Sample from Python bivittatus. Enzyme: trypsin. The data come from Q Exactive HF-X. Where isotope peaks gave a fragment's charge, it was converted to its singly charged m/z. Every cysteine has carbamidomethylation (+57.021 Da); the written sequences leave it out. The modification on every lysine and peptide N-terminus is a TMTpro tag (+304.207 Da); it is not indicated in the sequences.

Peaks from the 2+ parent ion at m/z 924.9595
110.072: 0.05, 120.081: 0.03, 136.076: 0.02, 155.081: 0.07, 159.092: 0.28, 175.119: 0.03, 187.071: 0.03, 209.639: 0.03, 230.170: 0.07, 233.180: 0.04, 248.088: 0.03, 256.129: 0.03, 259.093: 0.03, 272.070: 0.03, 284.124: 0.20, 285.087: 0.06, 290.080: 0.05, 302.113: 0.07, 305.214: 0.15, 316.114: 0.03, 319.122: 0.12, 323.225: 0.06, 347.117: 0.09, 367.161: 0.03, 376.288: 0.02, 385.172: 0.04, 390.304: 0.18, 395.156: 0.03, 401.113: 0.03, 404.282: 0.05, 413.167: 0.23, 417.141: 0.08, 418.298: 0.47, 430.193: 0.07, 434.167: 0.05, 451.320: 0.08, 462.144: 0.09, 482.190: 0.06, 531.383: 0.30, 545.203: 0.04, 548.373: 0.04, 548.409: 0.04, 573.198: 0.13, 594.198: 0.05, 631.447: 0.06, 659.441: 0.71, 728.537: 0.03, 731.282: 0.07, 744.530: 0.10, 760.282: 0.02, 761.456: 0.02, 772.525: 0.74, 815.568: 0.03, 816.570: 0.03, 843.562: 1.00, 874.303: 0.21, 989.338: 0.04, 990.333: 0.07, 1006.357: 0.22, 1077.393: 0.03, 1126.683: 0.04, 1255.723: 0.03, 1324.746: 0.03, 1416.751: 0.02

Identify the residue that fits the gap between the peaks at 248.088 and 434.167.
The spacing of 186.079 matches tryptophan (W), whose residue mass is 186.079.

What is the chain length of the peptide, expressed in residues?
13 amino acid residues.

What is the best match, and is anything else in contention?
ILQLAPGEECWDN (99%)

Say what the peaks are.
155.081 = PG internal; 159.092 = imm W; 187.071 = GE internal; 248.088 = y2; 259.093 = EE internal; 272.070 = EC-H2O internal; 284.124 = PGE internal; 290.080 = EC internal; 302.113 = WD internal; 305.214 = intact tag; 316.114 = GEE internal; 319.122 = CW-CO internal; 347.117 = CW internal; 390.304 = a1; 413.167 = PGEE internal; 417.141 = y3-NH3; 418.298 = b1; 434.167 = y3; 462.144 = CWD internal; 531.383 = b2; 573.198 = PGEEC internal; 594.198 = y4; 631.447 = a3; 659.441 = b3; 744.530 = a4; 772.525 = b4; 815.568 = a5; 843.562 = b5; 989.338 = y8-NH3; 1006.357 = y8; 1077.393 = y9; 1126.683 = b8; 1255.723 = b9

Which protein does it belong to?
Elongation factor Tu (TUFM, A0A9F2NV72), residues 447 to 459.

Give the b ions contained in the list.
b1, b2, b3, b4, b5, b8 and b9.

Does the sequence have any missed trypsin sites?
No site was missed.